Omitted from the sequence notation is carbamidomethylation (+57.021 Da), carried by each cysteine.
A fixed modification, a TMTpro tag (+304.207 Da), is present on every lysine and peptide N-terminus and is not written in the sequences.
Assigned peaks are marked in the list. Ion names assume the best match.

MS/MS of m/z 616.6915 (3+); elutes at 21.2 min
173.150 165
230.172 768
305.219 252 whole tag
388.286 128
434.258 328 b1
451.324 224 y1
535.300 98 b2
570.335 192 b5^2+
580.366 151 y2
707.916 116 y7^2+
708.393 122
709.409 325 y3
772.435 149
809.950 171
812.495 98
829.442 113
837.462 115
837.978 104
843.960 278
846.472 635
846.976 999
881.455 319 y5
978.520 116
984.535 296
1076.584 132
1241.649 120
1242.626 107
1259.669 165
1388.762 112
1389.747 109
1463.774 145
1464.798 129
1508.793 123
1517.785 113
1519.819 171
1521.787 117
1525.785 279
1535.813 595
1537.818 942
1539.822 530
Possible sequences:
  ETKGDEEK	near certain, 99%
Mods: only the fixed ones
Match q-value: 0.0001
Source protein: Calcium uptake protein 3, mitochondrial (Micu3, Q9CTY5)
Residues: 265-272
Measured neutral mass: 1847.053 Da
Order taken from the database: G4-D5

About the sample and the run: The sample derives from Mus musculus. The protein sample was treated with trypsin for digestion. Measured on Orbitrap Fusion Lumos.